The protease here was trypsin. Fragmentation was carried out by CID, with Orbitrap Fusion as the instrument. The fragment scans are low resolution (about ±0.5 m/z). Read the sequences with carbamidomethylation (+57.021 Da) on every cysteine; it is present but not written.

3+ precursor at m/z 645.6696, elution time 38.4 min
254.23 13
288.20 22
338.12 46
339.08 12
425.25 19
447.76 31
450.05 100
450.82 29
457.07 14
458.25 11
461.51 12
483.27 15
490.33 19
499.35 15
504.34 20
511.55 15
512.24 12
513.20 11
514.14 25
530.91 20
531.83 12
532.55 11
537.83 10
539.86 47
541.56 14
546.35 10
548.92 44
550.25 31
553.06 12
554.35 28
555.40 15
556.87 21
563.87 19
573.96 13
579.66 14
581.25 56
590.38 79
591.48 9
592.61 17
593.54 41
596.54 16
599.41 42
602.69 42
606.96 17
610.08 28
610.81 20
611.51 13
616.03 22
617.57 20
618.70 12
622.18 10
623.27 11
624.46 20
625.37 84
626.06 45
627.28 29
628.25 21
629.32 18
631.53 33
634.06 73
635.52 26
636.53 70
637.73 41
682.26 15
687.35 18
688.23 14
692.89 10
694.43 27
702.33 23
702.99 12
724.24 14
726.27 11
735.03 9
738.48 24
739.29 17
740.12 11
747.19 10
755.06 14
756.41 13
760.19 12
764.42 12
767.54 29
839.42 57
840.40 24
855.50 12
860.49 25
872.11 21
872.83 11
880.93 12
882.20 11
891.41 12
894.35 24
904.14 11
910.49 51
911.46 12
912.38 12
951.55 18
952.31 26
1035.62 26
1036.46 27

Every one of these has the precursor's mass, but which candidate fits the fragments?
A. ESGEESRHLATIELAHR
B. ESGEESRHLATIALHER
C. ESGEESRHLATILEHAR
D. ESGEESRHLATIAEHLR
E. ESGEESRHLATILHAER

Best fit: D
Counting the matched b and y ions gives 14 for A, 15 for B, 14 for C, 17 for D and 14 for E.

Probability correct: 0.98
Labelled peaks:
mz,ion
288.20,y2
425.25,y3
539.86,b10-H2O²⁺
548.92,b10²⁺
550.25,b15³⁺
554.35,y4
581.25,y10²⁺
590.38,b11-H2O²⁺
599.41,b11²⁺
602.69,y16³⁺
625.37,y5
738.48,y6
839.42,y7
840.40,y7+i
880.93,b16²⁺
910.49,y8
911.46,y8+i